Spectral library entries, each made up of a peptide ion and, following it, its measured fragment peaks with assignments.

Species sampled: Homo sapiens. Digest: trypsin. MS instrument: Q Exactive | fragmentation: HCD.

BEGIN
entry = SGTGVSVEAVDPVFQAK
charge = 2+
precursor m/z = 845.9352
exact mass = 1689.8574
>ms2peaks
1289.679 / 0.34 y12
1202.640 / 0.15 y11
1103.572 / 0.41 y10
1025.482 / 0.08
975.530 / 0.17 y9 isotope
974.523 / 0.15 y9
903.489 / 0.08 y8
804.424 / 0.31 y7
689.399 / 1.00 y6
658.316 / 0.06
552.275 / 0.06
543.285 / 0.06 y10-H2O²⁺
494.271 / 0.08
493.275 / 0.40 y4
471.221 / 0.26 b6-H2O
453.208 / 0.29
402.200 / 0.08 b5
387.186 / 0.06 int(SVEA)
384.189 / 0.25 b5-H2O
374.205 / 0.28 a5
357.179 / 0.16
356.194 / 0.30
346.211 / 0.08 y3
329.183 / 0.19 y3-NH3
328.198 / 0.06 y3-H2O
312.157 / 0.06 int(VDP)
303.213 / 0.06
303.129 / 0.23 b4
300.154 / 0.10 int(VEA)
285.118 / 0.33 b4-H2O
276.134 / 0.07 int(FQ)
259.104 / 0.05
246.109 / 0.06 b3
245.092 / 0.27
218.149 / 0.07 y2
200.140 / 0.08 y2-H2O
200.103 / 0.06 int(QA)
199.108 / 0.08
197.129 / 0.07 int(PV)
187.107 / 0.07 int(VS)
187.071 / 0.05
175.119 / 0.16
169.133 / 0.07 int(PV-CO)
159.113 / 0.09 int(VS-CO)
159.092 / 0.06
159.076 / 0.06 int(GT)
147.113 / 0.08 y1
136.076 / 0.07
129.102 / 0.21 y1-H2O
120.081 / 0.09 imm(F)
110.072 / 0.06
101.072 / 0.05 imm(Q)
END
Certainty: 99%

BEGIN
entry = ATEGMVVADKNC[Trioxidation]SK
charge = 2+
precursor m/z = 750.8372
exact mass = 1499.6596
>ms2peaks
1011.464 / 0.25 y9
912.407 / 0.83 y8
814.347 / 0.23
813.332 / 1.00 y7
736.372 / 0.25
627.276 / 0.63 y5
571.256 / 0.22 b6-H2O
472.187 / 0.23 b5-H2O
429.214 / 0.19
414.199 / 0.27
385.137 / 0.32 y3
359.152 / 0.22 b4
235.769 / 0.18
234.144 / 0.79 y2
184.109 / 0.17
175.119 / 0.23
173.092 / 0.29 b2
155.081 / 0.24 b2-H2O
147.113 / 0.82 y1
130.086 / 0.67 y1-NH3
129.103 / 0.48 y1-H2O
END
Certainty: 90%

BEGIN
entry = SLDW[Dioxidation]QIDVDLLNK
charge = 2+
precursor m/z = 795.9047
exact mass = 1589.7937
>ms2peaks
1390.666 / 0.10
1275.647 / 0.03 y10
1084.844 / 0.02
1066.452 / 0.03
1057.588 / 0.07 y9
1040.564 / 0.08 y9-NH3
929.534 / 0.24 y8
901.513 / 0.03
816.447 / 0.34 y7
730.330 / 0.02
701.420 / 0.10 y6
662.281 / 0.03 b5
645.256 / 0.02 b5-NH3
644.268 / 0.02 b5-H2O
602.353 / 0.16 y5
575.248 / 0.06 int(LDW[Dioxidation]Q)
556.299 / 0.10
554.246 / 0.03
534.224 / 0.07 b4
530.225 / 0.03
528.303 / 0.03
511.271 / 0.02
487.325 / 0.16 y4
462.163 / 0.18 int(DW[Dioxidation]Q)
457.231 / 0.02
450.284 / 0.06
444.155 / 0.03
443.215 / 0.16 int(IDVD)
374.240 / 0.18 y3
351.130 / 0.07
347.135 / 0.08 int(W[Dioxidation]Q)
342.202 / 0.03 int(DLL)
334.104 / 0.18 int(DW[Dioxidation])
330.133 / 0.12 int(DVD)
316.151 / 0.13 b3
306.109 / 0.02 int(DW[Dioxidation]-CO)
303.217 / 0.02
298.141 / 0.02 b3-H2O
261.156 / 0.45 y2
244.129 / 0.08 y2-NH3
242.150 / 0.03 int(QI)
240.133 / 0.02
236.104 / 0.04
229.119 / 0.09 int(LD)
228.135 / 0.08 int(LN)
227.177 / 0.02 int(LL)
226.119 / 0.07
209.092 / 0.02
202.050 / 0.09
201.124 / 0.40 b2
200.139 / 0.02 int(LN-CO)
175.119 / 0.09
174.055 / 0.25
173.129 / 1.00 a2
147.114 / 0.11 y1
146.060 / 0.06
136.076 / 0.12
134.541 / 0.03
133.061 / 0.08
130.087 / 0.02 y1-NH3
129.103 / 0.22 y1-H2O
120.081 / 0.12
110.072 / 0.03
101.072 / 0.04 imm(Q)
END
Certainty: 90%

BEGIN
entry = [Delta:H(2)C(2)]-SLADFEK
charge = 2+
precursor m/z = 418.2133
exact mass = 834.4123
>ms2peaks
722.367 / 0.04 y6
625.318 / 0.10
609.287 / 0.27 y5
575.260 / 0.18
564.290 / 0.02
552.260 / 0.03
551.256 / 0.02
538.253 / 0.05 y4
478.208 / 0.09
463.182 / 0.02 int(ADFE)
443.229 / 0.02
436.230 / 0.02
423.223 / 0.15 y3
415.233 / 0.03
413.203 / 0.05 b4
375.225 / 0.09
374.695 / 0.03
364.183 / 0.02
361.690 / 0.03 y6²⁺
348.159 / 0.03
347.168 / 0.05
334.140 / 0.07 int(ADF)
330.144 / 0.03
326.171 / 0.03
298.176 / 0.10 b3
288.133 / 0.09
280.165 / 0.05 b3-H2O
277.118 / 0.07 int(FE)
276.155 / 0.09 y2
263.104 / 0.02 int(DF)
262.140 / 0.16
258.145 / 0.08 y2-H2O
251.103 / 0.08
249.123 / 0.02 int(FE-CO)
244.130 / 0.03
240.134 / 0.04
235.108 / 0.03 int(DF-CO)
233.165 / 0.10
227.139 / 0.14 b2
226.118 / 0.04
223.108 / 0.09
211.144 / 0.13
201.123 / 0.02
199.144 / 1.00 a2
187.072 / 0.02 int(AD)
185.092 / 0.04
183.149 / 0.26
183.114 / 0.04
175.119 / 0.09
157.097 / 0.03
155.154 / 0.04
155.118 / 0.11
153.102 / 0.02
147.113 / 0.27 y1
136.076 / 0.13
130.086 / 0.20 y1-NH3
129.102 / 0.25 y1-H2O
128.107 / 0.03
126.092 / 0.03
120.081 / 0.43 imm(F)
113.071 / 0.03
112.112 / 0.42
110.072 / 0.04
102.056 / 0.03 imm(E)
END
Certainty: 85%